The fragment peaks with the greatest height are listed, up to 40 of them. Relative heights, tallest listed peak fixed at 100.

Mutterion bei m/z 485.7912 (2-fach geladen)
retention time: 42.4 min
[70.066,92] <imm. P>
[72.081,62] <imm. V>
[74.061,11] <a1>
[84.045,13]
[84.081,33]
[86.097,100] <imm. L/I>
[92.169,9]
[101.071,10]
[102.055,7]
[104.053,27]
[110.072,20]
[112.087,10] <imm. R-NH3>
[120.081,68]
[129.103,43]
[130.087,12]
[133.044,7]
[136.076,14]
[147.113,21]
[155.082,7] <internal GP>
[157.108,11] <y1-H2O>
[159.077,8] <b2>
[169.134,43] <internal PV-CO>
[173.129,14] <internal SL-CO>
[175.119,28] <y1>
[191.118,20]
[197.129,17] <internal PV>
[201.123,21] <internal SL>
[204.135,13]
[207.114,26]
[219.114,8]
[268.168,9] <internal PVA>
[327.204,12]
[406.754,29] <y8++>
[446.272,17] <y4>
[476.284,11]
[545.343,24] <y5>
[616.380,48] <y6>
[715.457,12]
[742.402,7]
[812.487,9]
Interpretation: TGPVAVASLR, 99%
Modified residues: none | Molecular formula: C42H75N13O13 | Precursor error: +7.3 ppm | Matched intensity: 58% | Bonds covered: 5 of 9 | Observed mass: 969.568 Da | Order not fixed by the main ion series: T1-G2, P3-V4, A7-L9

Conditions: The sample originates from Mus musculus. Recorded for this sample: material: brain tryptic digest; dose: 100 ng peptide injected. enzyme=trypsin. The peptide ions were fragmented by HCD; the mass spectrometer was Q Exactive.